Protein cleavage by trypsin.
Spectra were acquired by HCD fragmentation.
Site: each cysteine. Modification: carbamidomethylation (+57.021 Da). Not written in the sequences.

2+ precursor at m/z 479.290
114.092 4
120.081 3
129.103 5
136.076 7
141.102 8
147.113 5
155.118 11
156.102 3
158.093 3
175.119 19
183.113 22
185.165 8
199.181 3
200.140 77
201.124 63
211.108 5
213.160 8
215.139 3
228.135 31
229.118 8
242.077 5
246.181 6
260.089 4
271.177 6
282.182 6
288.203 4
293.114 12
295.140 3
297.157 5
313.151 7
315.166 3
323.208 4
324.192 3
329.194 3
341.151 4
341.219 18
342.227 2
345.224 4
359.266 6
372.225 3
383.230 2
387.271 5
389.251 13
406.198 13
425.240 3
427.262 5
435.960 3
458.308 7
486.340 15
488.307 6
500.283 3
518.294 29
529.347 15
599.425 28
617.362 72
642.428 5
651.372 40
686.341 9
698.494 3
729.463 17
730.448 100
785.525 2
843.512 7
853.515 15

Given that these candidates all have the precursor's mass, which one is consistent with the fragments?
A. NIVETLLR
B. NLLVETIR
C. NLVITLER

NLLVETIR, option B. Matching b and y ions: 4 for A, 8 for B and 4 for C.

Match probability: 99%
Peak identities: 730.448 y6, 200.140 a2, 617.362 y5, 201.124 int. VE-CO, 228.135 b2, 518.294 y4, 175.119 y1, 341.219 b3, 389.251 y3, 213.160 int. LV, 185.165 int. LV-CO, 229.118 int. VE, 271.177 y2-NH3, 211.108 b2-NH3, 288.203 y2, 323.208 b3-H2O, 500.283 y4-H2O, 158.093 y1-NH3, 324.192 b3-NH3, 215.139 int. TI, 372.225 y3-NH3